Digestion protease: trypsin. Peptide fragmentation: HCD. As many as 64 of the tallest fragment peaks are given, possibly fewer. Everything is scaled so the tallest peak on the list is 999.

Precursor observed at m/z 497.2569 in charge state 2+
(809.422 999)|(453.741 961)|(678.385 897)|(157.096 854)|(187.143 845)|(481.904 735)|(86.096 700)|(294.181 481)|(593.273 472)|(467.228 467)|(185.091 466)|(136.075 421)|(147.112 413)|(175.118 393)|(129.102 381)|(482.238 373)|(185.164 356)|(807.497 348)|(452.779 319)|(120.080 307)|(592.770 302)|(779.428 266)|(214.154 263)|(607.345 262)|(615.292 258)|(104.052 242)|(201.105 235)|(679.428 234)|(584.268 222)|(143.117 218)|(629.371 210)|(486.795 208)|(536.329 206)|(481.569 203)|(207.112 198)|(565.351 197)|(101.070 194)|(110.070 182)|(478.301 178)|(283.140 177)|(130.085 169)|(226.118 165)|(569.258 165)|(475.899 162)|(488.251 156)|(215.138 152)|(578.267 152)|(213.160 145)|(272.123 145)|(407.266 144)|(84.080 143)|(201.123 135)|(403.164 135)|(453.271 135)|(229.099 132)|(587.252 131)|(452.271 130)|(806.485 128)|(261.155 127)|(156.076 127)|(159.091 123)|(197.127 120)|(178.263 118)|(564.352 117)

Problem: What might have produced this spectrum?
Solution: SPMAEAIFK
P(correct): 0.99

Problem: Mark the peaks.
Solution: Imm-K-NH3 84.080 | Imm-L/I 86.096 | Imm-M 104.052 | Imm-F 120.080 | y1-H2O 129.102 | y1-NH3 130.085 | y1 147.112 | a2 157.096 | b2 185.091 | internal AEA 272.123 | y2 294.181 | internal MAEA 403.164 | y3 407.266 | y8++ 453.741 | y4 478.301 | p-H2O++ 488.251 | b6 587.252 | y5 607.345 | y6 678.385 | y7 809.422

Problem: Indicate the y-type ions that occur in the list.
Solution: y1, y2, y3, y4, y5, y6, y7 and y8.

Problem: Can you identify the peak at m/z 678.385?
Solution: The ion at m/z 678.385 is y6, corresponding to the last 6 residues (AEAIFK), charge 1+.

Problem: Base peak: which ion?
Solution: The identity of the m/z 809.422 peak is y7: the last 7 residues (MAEAIFK), charge 1+.

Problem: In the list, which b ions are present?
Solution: b2 and b6.